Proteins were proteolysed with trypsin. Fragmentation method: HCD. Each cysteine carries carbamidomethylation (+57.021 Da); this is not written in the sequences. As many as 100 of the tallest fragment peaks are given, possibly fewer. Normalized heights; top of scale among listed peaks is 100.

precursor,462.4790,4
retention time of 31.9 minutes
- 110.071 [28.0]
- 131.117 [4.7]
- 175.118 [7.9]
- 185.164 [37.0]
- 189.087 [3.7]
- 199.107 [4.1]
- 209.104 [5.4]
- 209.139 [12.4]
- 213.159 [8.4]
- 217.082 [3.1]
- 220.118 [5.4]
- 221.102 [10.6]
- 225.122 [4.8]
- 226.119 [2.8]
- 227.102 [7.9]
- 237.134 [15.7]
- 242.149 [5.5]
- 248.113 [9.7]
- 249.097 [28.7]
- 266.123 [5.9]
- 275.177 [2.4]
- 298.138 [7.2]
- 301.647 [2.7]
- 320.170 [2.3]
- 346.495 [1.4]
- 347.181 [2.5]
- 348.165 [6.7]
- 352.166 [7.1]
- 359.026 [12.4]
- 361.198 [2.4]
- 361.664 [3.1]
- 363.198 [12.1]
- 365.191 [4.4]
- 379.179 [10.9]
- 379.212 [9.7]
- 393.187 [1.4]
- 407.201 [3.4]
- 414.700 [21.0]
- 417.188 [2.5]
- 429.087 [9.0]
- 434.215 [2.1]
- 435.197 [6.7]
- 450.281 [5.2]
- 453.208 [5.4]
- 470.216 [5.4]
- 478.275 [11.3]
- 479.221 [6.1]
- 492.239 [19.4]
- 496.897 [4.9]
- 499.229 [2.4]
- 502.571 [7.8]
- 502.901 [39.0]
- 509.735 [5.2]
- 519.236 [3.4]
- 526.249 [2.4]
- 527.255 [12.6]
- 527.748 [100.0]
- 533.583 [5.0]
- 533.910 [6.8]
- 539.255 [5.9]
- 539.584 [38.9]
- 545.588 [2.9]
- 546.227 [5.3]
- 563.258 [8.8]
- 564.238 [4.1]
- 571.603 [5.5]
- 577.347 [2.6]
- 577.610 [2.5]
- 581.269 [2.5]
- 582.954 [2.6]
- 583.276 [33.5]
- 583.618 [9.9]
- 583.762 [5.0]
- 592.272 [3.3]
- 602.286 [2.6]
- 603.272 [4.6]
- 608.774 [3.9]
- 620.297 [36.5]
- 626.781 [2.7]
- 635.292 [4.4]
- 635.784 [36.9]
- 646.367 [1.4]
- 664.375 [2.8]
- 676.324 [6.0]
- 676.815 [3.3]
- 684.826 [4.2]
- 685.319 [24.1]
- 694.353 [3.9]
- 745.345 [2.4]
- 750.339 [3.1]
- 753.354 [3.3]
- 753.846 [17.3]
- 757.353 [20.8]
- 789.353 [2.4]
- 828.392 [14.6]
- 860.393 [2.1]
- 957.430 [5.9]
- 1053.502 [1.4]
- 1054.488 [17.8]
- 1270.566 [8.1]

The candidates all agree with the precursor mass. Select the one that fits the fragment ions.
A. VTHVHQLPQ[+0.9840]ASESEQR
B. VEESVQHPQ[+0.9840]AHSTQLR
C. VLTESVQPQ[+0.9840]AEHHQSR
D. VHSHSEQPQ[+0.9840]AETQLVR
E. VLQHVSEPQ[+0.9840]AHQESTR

(E)
Tally of matched b and y ions: 2 for A, 2 for B, 4 for C, 3 for D and 25 for E.

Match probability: 99%
Identified fragments: y9++ at 527.748, y13+++ at 502.901, a2 at 185.164, y11++ at 635.784, y5 at 620.297, y15+++ at 583.276, imm(H) at 110.071, y12++ at 685.319, y7++ at 414.700, y6 at 757.353, y4 at 492.239, y9 at 1054.488, y13++ at 753.846, HV internal at 237.134, y7 at 828.392, HV-CO internal at 209.139, y3 at 363.198, b4 at 478.275, y6++ at 379.179, PQ[+0.9840]AHQ internal at 563.258, b2 at 213.159, y11 at 1270.566, y1 at 175.118, EP internal at 227.102, PQ[+0.9840]A internal at 298.138, y9+++ at 352.166, PQ[+0.9840]AH internal at 435.197, y8++ at 479.221, QH internal at 266.123, y8 at 957.430, LQ internal at 242.149, AH internal at 209.104, y8-H2O++ at 470.216, HVSE internal at 453.208, a4 at 450.281, y5-NH3 at 603.272, QHV internal at 365.191, EP-CO internal at 199.107, ST internal at 189.087, y9-NH3++ at 519.236, y10++ at 592.272, SE internal at 217.082, y14+++ at 545.588, b6 at 664.375, y5-H2O++ at 301.647, y11-H2O++ at 626.781, y5-H2O at 602.286, b5 at 577.347, b6-H2O at 646.367